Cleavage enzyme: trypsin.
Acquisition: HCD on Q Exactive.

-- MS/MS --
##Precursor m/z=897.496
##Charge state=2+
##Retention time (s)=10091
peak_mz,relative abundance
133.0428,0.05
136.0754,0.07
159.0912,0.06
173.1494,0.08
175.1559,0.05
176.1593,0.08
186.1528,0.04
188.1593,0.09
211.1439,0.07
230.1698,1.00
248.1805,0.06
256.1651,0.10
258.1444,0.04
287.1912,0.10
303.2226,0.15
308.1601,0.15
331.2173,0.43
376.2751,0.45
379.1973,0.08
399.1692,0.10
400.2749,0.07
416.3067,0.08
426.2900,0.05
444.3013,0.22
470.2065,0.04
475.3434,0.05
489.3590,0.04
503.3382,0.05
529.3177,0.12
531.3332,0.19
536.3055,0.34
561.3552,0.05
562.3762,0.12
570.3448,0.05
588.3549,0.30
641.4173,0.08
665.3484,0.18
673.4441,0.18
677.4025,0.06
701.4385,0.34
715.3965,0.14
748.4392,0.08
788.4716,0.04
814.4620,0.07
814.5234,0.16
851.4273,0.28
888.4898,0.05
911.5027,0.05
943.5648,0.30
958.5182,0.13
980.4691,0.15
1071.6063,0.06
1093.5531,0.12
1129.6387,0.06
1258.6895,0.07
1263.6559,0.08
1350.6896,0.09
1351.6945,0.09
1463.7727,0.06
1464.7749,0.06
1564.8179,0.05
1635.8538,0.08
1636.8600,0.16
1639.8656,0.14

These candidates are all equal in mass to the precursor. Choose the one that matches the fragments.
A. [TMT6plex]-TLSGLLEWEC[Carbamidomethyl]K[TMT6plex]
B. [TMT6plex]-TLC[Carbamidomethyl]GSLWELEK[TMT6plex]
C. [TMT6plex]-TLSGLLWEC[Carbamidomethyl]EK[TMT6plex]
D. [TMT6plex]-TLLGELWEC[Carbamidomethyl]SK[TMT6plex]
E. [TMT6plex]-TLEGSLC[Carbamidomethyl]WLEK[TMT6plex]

Answer: A
b and y ion matches: 18 for A, 5 for B, 14 for C, 5 for D and 5 for E.

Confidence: 99%
Peak identities: cleaved tag = 230.1698, y1+ = 376.2751, b1+ = 331.2173, y2+ = 536.3055, b5+ = 701.4385, b7+ = 943.5648, b4+ = 588.3549, y4+ = 851.4273, b2+ = 444.3013, b3+ = 531.3332, a5+ = 673.4441, y3+ = 665.3484, b6+ = 814.5234, y5+ = 980.4691, a1+ = 303.2226, y6+ = 1093.5531, y9+ isotope = 1351.6945, y9+ = 1350.6896, a2+ = 416.3067, y8+ = 1263.6559, b9+ = 1258.6895, y10+ isotope = 1464.7749, b8+ = 1129.6387, y10+ = 1463.7727, imm. W = 159.0912, a3+ = 503.3382, imm. C(cam) = 133.0428, precursor-H2O++ = 888.4898, b4-H2O+ = 570.3448, b2-H2O+ = 426.2900, LSG internal = 258.1444